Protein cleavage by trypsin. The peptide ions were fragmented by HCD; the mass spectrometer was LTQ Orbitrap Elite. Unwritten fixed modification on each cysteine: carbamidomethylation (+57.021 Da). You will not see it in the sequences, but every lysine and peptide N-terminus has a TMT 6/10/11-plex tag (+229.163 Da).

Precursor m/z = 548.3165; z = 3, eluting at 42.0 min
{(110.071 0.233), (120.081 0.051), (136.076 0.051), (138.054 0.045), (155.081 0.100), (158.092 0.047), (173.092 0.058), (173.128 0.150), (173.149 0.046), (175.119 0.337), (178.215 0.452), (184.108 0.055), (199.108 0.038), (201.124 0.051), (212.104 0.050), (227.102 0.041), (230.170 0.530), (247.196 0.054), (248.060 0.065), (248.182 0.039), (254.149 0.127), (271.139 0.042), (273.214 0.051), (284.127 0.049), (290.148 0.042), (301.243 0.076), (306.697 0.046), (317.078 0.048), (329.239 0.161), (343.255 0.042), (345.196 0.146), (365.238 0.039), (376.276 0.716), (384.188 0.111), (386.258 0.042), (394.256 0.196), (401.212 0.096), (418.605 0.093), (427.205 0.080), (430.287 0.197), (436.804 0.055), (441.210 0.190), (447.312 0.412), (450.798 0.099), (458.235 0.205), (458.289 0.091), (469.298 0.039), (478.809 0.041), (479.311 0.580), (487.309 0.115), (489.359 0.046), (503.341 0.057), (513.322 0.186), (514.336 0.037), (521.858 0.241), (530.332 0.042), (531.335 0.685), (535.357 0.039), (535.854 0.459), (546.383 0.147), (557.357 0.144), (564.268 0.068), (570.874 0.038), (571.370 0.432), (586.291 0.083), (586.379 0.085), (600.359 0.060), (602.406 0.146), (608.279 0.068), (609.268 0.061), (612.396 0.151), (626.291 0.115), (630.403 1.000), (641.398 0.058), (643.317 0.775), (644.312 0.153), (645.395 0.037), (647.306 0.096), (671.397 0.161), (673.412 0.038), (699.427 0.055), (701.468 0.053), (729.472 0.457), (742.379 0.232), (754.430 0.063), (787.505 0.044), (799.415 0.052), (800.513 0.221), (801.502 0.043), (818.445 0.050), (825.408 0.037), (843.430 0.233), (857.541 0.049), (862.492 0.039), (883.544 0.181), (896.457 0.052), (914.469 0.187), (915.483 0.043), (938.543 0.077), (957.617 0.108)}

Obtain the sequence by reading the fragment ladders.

Precursor m/z 548.3165, charge 3+, neutral mass 1641.928 Da.

Here is the y series, read from the C-terminus and starting from water plus a proton (19.018):
y1 175.119: +156.101 = R
y3 401.212: +226.093 = a gap that could be E + P
y4 458.235: +57.023 = G
y5 586.291: +128.056 = Q
y6 643.317: +57.026 = G
y7 742.379: +99.062 = V
y8 843.430: +101.051 = T
y9 914.469: +71.039 = A
From the end of the y ladder to the whole peptide (MH+): 728.47 = a stretch of undetermined residues

Starting from a proton (1.007), the b series reads from the N-terminus:
b1 329.239: +328.232 = V with the terminal +229.16
b2 430.287: +101.048 = T
b3 531.335: +101.048 = T
b4 630.403: +99.068 = V
b5 729.472: +99.069 = V
b6 800.513: +71.041 = A

So far the sequence reads VTTVVATVGQG[gap 226.093]R, with masses in place of the unread parts.

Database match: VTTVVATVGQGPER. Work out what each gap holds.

- PE: calculated 226.095, observed 226.093
Whole peptide: calculated 1641.925 Da, measured 1641.928.

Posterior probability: 99%
What each peak is: 175.119 is y1+ | 401.212 is y3+ | 458.235 is y4+ | 586.291 is y5+ | 643.317 is y6+ | 742.379 is y7+ | 843.430 is y8+ | 914.469 is y9+ | 329.239 is b1+ | 430.287 is b2+ | 531.335 is b3+ | 630.403 is b4+ | 729.472 is b5+ | 800.513 is b6+ | 158.092 is y1-NH3+ | 384.188 is y3-NH3+ | 441.210 is y4-NH3+ | 626.291 is y6-NH3+ | 896.457 is y9-H2O+ | 513.322 is b3-H2O+ | 612.396 is b4-H2O+ | 883.544 is b7-H2O+ | 301.243 is a1+ | 503.341 is a3+ | 602.406 is a4+ | 155.081 is GP internal | 173.092 is AT internal | 173.128 is TV-CO internal | 199.108 is PE-CO internal | 201.124 is TV internal | 227.102 is PE internal | 284.127 is GPE internal | 230.170 is tag ion